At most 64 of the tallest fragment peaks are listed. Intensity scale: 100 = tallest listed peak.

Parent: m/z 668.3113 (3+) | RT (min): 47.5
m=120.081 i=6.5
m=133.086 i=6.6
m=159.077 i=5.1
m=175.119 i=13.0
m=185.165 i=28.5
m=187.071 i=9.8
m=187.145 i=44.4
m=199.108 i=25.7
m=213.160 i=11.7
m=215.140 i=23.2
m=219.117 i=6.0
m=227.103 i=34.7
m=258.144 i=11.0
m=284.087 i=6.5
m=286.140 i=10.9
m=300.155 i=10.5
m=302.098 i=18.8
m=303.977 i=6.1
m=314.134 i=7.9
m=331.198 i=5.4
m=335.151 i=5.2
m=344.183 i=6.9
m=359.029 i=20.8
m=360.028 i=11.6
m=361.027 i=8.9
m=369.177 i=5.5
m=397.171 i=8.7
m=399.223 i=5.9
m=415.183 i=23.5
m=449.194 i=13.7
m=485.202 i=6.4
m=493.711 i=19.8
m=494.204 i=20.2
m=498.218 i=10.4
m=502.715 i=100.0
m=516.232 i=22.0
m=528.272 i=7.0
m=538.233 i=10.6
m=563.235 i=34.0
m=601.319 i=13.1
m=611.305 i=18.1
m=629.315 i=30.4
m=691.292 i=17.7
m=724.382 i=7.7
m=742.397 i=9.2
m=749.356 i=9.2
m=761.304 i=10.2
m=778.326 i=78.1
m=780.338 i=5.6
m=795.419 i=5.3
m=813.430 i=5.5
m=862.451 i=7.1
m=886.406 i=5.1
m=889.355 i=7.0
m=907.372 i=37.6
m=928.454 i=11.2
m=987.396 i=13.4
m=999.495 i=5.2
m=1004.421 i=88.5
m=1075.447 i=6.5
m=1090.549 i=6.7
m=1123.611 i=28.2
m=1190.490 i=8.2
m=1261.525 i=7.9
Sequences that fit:
#1 TLED(+57.02)ILADAPESQNNC(+57.02)R, probability 0.65
#2 TLE(+57.02)DILADAPESQNNC(+57.02)R, probability 0.10
#3 none of these, probability 0.25
These differ only in where the modification sits.
Fragment ions (top candidate): 159.077: int. AD-CO | 175.119: y1 | 187.071: int. AD | 187.145: a2 | 199.108: int. PE-CO | 215.140: b2 | 227.103: int. PE | 258.144: int. D(+57.02)I-CO | 284.087: int. ED(+57.02)-H2O | 286.140: int. D(+57.02)I | 300.155: int. LAD | 302.098: int. ED(+57.02) | 314.134: int. PES | 335.151: y2 | 344.183: b3 | 397.171: int. LED(+57.02)-H2O | 399.223: int. D(+57.02)IL | 415.183: int. LED(+57.02) | 449.194: y3 | 493.711: y8-H2O²⁺ | 494.204: y8-NH3²⁺ | 498.218: b4-H2O | 502.715: y8²⁺ | 516.232: b4 | 538.233: y9²⁺ | 563.235: y4 | 601.319: a5 | 611.305: b5-H2O | 629.315: b5 | 691.292: y5 | 724.382: b6-H2O | 742.397: b6 | 761.304: y6-NH3 | 778.326: y6 | 795.419: b7-H2O | 813.430: b7 | 889.355: y7-H2O | 907.372: y7 | 928.454: b8 | 987.396: y8-NH3 | 999.495: b9 | 1004.421: y8 | 1075.447: y9 | 1190.490: y10 | 1261.525: y11

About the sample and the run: organism=Homo sapiens. Proteins were subjected to digestion with trypsin. Mass spectrometer: Q Exactive. Fragmentation method: HCD.